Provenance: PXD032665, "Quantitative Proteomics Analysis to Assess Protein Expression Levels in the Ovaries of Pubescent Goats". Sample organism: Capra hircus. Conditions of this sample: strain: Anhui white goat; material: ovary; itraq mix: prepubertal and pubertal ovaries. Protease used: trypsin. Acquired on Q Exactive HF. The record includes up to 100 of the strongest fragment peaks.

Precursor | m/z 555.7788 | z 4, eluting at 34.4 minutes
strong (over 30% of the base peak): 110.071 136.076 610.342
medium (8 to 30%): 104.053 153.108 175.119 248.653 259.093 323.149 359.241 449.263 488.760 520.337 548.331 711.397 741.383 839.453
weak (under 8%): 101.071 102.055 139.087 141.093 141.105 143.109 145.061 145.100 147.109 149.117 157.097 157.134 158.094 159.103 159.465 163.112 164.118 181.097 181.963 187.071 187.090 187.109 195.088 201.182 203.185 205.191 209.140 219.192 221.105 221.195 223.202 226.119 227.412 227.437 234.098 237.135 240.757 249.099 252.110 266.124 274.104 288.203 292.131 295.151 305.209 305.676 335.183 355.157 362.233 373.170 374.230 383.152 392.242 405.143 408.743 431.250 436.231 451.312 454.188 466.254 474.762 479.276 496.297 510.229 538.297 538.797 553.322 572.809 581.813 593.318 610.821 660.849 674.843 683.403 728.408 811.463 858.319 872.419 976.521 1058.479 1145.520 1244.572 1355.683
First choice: (+304.21)-SGVYQHVSGEMMGGHAIR (0.99)
Precursor error: -1.0 ppm
Share of listed intensity explained: 75%
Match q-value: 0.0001
Measured neutral mass: 2219.086 Da
Annotation: imm Q (101.071); imm E (102.055); imm M (104.053); imm H (110.071); imm Y (136.076); SG internal (145.061); GV internal (157.097); y(1)-NH3 (158.094); y(1) (175.119); GE internal (187.071); VS internal (187.109); GH internal (195.088); HV-CO internal (209.140); HV internal (237.135); y(4)(2+) (248.653); GGH internal (252.110); QH internal (266.124); SGE internal (274.104); y(2) (288.203); YQ internal (292.131); y(6)(2+) (305.676); y(3) (359.241); VSGE internal (373.170); MGGH internal (383.152); b(1) (392.242); SGEM internal (405.143); b(2)-H2O (431.250); b(2) (449.263); y(4)-NH3 (479.276); b(6)(2+) (488.760); y(4) (496.297); a(3) (520.337); b(7)(2+) (538.297); b(7)(2+) iso1 (538.797); b(3) (548.331); y(5) (553.322); b(8)-H2O(2+) (572.809); b(8)(2+) (581.813); y(6)-NH3 (593.318); y(6) (610.342); b(10)(2+) (674.843); a(4) (683.403); b(4) (711.397); y(7) (741.383); a(5) (811.463); b(5) (839.453); y(8) (872.419); b(6) (976.521); y(10) (1058.479); y(11) (1145.520); y(12) (1244.572)